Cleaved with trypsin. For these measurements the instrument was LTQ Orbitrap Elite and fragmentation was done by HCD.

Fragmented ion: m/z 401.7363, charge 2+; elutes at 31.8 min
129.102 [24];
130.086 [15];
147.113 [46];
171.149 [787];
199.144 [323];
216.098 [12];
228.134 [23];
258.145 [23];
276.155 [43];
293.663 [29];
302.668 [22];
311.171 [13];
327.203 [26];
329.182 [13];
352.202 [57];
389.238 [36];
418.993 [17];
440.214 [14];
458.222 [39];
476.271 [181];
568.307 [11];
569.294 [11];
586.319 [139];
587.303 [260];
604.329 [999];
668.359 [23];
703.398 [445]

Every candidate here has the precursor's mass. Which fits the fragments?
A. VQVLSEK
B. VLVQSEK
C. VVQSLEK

Result: C, VVQSLEK.

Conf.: 99%
Marked peaks: 129.102: y1-H2O; 130.086: y1-NH3; 147.113: y1; 171.149: a2; 199.144: b2; 216.098: internal QS; 228.134: internal VQ; 258.145: y2-H2O; 276.155: y2; 293.663: y5-H2O++; 302.668: y5++; 311.171: internal QSL-H2O; 327.203: b3; 329.182: internal QSL; 352.202: y6++; 389.238: y3; 458.222: internal QSLE; 476.271: y4; 586.319: y5-H2O; 587.303: y5-NH3; 604.329: y5; 703.398: y6